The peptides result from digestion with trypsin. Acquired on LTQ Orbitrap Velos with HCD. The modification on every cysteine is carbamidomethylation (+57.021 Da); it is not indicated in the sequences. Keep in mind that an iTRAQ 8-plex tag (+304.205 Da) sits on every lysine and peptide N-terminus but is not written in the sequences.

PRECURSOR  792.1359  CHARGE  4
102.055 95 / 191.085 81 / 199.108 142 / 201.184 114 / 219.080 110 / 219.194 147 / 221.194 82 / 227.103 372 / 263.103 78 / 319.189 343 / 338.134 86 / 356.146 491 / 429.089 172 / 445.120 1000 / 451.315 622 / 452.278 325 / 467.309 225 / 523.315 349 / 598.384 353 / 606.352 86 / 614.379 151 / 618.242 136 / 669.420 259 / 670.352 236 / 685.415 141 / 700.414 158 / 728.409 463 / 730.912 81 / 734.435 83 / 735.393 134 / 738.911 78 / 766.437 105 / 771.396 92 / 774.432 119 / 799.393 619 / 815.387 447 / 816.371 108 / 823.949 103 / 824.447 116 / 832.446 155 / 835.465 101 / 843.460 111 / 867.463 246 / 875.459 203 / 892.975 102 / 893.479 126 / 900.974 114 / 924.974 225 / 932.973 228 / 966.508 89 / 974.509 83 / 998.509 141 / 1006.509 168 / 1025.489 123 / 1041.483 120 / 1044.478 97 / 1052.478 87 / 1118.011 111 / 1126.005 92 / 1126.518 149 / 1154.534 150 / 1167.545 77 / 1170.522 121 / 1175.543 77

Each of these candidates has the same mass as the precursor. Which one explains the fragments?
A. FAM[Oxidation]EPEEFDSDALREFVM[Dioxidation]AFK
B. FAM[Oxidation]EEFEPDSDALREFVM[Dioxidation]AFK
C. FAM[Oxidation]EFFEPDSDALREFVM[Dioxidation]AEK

Selected: A, FAM[Oxidation]EPEEFDSDALREFVM[Dioxidation]AFK.

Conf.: 0.90
Fragment ions: 102.055 (immonium E), 338.134 (internal EPE-H2O), 356.146 (internal EPE), 451.315 (y1), 452.278 (b1), 523.315 (b2), 598.384 (y2), 606.352 (b3-CH4SO), 618.242 (internal PEEFD), 669.420 (y3), 670.352 (b3), 735.393 (b4-CH4SO), 738.911 (y9²⁺), 771.396 (a4), 774.432 (y10²⁺), 799.393 (b4), 832.446 (y4), 875.459 (y12²⁺), 932.973 (y13²⁺), 1006.509 (y14²⁺), 1025.489 (b6), 1044.478 (b15²⁺), 1118.011 (b16²⁺), 1154.534 (b7), 1167.545 (b17²⁺)